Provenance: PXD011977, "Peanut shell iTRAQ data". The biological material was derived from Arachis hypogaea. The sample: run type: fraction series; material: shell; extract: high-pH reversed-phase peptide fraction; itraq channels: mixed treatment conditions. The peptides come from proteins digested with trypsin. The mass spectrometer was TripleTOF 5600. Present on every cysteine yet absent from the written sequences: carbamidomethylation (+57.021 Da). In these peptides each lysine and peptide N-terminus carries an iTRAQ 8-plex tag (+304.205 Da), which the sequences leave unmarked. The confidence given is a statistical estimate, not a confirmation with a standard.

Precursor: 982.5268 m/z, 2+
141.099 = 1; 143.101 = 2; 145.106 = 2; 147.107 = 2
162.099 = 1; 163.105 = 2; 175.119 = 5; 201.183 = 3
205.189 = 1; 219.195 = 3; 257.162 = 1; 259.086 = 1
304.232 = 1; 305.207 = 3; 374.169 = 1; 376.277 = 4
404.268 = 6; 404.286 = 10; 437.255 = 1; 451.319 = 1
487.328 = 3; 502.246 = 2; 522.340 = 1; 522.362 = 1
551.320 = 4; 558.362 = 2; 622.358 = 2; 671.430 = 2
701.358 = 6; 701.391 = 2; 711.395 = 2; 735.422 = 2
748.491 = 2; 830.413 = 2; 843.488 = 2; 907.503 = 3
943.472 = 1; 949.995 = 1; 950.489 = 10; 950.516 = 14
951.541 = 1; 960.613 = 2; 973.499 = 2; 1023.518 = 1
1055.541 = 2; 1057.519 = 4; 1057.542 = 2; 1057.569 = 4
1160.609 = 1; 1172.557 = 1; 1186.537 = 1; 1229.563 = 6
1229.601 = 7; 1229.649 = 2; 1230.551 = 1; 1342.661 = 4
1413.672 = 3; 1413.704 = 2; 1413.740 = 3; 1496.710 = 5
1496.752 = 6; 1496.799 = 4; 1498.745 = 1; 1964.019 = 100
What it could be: {"VM(ox)AIGDNIETYYVR": 0.99}
Formula: C80[13C]7H138N21[15N]O27S
Mass error: +18.5 ppm
Measured neutral mass: 1963.039 Da
Fragment annotation: precursor (1964.02) | precursor-CH4SO++ (950.52) | b(1) (404.29) | y(10) (1229.56) | y(13)-CH4SO (1496.75) | y(5) (701.36) | y(1) (175.12) | b(2) (551.32) | y(11) (1342.66) | b(6) (907.50) | y(6) (830.41) | b(3) (622.36) | b(3)-CH4SO (558.36) | precursor-H2O++ (973.50) | y(8) (1057.54) | y(12) (1413.70) | b(6)-CH4SO (843.49) | y(7) (943.47) | y(2)-NH3 (257.16) | y(3) (437.26) | y(9) (1172.56)